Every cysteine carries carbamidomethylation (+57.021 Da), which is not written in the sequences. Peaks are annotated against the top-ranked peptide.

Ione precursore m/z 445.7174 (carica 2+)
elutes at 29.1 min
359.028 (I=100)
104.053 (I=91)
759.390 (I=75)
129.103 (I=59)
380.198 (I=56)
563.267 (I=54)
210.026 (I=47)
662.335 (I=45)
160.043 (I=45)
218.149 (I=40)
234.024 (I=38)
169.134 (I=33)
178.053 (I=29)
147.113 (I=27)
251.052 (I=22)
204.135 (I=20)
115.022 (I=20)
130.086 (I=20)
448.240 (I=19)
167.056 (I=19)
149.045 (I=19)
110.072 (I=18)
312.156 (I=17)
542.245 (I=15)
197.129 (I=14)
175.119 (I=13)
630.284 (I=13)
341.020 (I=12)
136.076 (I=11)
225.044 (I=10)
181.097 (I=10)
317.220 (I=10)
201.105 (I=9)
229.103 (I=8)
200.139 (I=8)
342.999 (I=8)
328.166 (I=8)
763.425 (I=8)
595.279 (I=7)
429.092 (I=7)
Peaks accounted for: 147.113 y1 +K, 218.149 y2 +A, 448.240 y4 +TE, 563.267 y5 +D, 662.335 y6 +V, 759.390 y7 +P, 380.198 y7^2, 229.103 b2 +MP, 328.166 b3 +V, 129.103 y1-H2O, 130.086 y1-NH3, 200.139 y2-H2O, 201.105 a2, 169.134 PV-CO internal, 197.129 PV internal, 312.156 PVD internal, 542.245 PVDTE internal, 104.053 M immonium
Putative peptide: MPVDTEAK, 0.99
Modified residues: none
Elemental formula: C37H63N9O14S
Monoisotopic mass: 889.4215 Da
Precursor error: -1.4 ppm
Intensity explained: 55%
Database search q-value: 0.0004
Precursor neutral mass: 889.420 Da
Order not fixed by the main ion series: T5-E6

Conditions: Cleavage enzyme: trypsin. Run on Q Exactive, fragmented with HCD.